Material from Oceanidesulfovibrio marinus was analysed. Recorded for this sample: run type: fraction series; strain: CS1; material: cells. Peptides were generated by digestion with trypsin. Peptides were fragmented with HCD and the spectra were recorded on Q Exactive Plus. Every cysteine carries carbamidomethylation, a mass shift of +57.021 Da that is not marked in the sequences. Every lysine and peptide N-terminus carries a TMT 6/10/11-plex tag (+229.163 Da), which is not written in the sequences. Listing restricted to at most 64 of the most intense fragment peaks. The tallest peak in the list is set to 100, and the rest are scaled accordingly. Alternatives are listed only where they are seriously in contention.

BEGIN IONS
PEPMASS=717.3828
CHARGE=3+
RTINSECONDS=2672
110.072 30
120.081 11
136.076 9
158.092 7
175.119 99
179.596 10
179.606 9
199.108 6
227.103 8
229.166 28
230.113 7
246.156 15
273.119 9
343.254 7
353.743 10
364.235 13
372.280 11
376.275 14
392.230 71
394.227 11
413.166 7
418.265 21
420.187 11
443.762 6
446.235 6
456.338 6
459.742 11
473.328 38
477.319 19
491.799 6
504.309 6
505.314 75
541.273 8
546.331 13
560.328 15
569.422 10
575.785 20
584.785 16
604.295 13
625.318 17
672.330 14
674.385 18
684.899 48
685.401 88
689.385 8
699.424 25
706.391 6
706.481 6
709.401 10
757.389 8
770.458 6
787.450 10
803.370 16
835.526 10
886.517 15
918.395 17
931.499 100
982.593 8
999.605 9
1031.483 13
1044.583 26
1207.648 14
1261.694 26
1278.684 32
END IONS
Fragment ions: 175.119 y1+, 246.156 y2+, 446.235 y4+, 672.330 y6+, 803.370 y7+, 918.395 y8+, 1031.483 y9+, 343.254 b1+, 456.338 b2+, 569.422 b3+, 706.481 b4+, 353.743 b4++, 835.526 b5+, 418.265 b5++, 982.593 b6+, 491.799 b6++, 560.328 b7++, 674.385 b9++, 158.092 y1-NH3+, 364.235 ILH internal, 110.072 imm H, 120.081 imm F
Peptide: IILHEFHLDMPEAEAR 0.99
Modifications: only the fixed ones | Molecular formula: C94[13C]4H153N24[15N]O27S | Theoretical neutral mass: 2149.1193 Da | Precursor error: +3.4 ppm | Cleavages seen: 13 of 15 | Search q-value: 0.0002 | Precursor neutral mass: 2149.127 Da